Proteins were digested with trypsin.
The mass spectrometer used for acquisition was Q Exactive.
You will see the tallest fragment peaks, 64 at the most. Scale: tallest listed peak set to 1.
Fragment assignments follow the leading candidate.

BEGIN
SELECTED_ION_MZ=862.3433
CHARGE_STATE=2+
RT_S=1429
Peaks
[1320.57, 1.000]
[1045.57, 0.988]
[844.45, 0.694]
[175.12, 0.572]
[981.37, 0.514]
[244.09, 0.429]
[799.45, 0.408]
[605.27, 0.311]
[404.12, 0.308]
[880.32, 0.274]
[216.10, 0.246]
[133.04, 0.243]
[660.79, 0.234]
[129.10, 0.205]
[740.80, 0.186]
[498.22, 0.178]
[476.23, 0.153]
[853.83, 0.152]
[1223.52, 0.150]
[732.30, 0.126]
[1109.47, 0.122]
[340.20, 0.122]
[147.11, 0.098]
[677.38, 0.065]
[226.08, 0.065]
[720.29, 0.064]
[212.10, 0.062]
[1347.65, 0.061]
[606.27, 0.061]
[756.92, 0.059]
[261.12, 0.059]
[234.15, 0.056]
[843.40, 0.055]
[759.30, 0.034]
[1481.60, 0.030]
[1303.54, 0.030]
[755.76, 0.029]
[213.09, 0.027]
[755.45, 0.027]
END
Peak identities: y1 at 175.12, y3 at 476.23, y4 at 605.27, y5 at 720.29, y6 at 880.32, y7 at 981.37, y8 at 1109.47, y9 at 1223.52, y10 at 1320.57, y10^2 at 660.79, y11^2 at 740.80, b2 at 244.09, b3 at 404.12, y10-NH3 at 1303.54, b2-H2O at 226.08, a2 at 216.10, parent-NH3^2 at 853.83, int. PN at 212.10, int. PNK at 340.20, immonium C(cam) at 133.04
Candidate: NEC[Carbamidomethyl]PNKTC[Carbamidomethyl]DEWDR - firm
Modifications: carbamidomethylation on C3 and carbamidomethylation on C8
Chemical formula: C68H102N22O27S2
Monoisotopic mass: 1722.6726 Da
Error: -0.3 ppm
Intensity explained: 62%
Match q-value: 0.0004
Precursor neutral mass: 1722.672 Da
Order not shown by the fragments: N1-E2, W11-D12